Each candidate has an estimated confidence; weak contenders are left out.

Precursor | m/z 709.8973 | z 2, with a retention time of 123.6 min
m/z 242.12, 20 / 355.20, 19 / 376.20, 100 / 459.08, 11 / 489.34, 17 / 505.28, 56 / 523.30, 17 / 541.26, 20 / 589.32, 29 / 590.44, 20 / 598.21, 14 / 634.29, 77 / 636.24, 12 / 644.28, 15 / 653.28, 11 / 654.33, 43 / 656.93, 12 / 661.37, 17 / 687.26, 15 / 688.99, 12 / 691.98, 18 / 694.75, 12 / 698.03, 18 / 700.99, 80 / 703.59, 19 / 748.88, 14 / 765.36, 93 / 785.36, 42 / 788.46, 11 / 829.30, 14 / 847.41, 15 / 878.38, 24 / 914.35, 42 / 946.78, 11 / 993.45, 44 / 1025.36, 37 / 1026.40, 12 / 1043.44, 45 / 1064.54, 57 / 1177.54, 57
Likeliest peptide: IQIADLMEEK[TMT6plex]
Probability: 0.90
Modifications: a TMT 6/10/11-plex tag on K10; Molecular formula: C59[13C]4H108N13[15N]O20S; Theoretical neutral mass: 1417.7690 Da; Intensity explained: 78%; Backbone bonds with an ion: 9 of 9; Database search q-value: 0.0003; Precursor neutral mass: 1417.780 Da; Order not fixed by the main ion series: none
Identified fragments: 376.20 = y1+, 505.28 = y2+, 634.29 = y3+, 765.36 = y4+, 878.38 = y5+, 993.45 = y6+, 1064.54 = y7+, 1177.54 = y8+, 589.32 = y8++, 653.28 = y9++, 242.12 = b2+, 355.20 = b3+, 541.26 = b5+, 654.33 = b6+, 785.36 = b7+, 914.35 = b8+, 1043.44 = b9+, 644.28 = y9-H2O++, 523.30 = b5-H2O+, 636.24 = b6-H2O+, 1025.36 = b9-H2O+, 700.99 = precursor-H2O++

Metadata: The biological material was derived from Homo sapiens. For digestion, trypsin was used. Which instrument and fragmentation? Orbitrap Fusion and CID. Fragments were measured at unit resolution, so match them within 0.5 m/z.